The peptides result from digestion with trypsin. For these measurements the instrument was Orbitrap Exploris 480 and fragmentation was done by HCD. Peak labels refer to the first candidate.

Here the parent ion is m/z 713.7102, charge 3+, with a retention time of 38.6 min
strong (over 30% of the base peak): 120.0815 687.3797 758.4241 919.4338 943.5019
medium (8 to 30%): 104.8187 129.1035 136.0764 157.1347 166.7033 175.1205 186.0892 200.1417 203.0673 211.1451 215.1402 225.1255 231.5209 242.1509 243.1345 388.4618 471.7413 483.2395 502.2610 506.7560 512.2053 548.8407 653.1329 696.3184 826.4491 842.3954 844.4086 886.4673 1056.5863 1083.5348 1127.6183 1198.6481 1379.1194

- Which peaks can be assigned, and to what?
  175.1205  y1
687.3797  y6
758.4241  y7
886.4673  y8
943.5019  y9
1056.5863  y10
1127.6183  y11
1198.6481  y12
243.1345  b2
842.3954  b8
1083.5348  b11
225.1255  b2-18
512.2053  b5-18
696.3184  b7-18
215.1402  a2
186.0892  int. GQ
242.1509  int. IQ

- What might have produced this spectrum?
    ELGDDAIQVAAIGQAGENLVR: 99%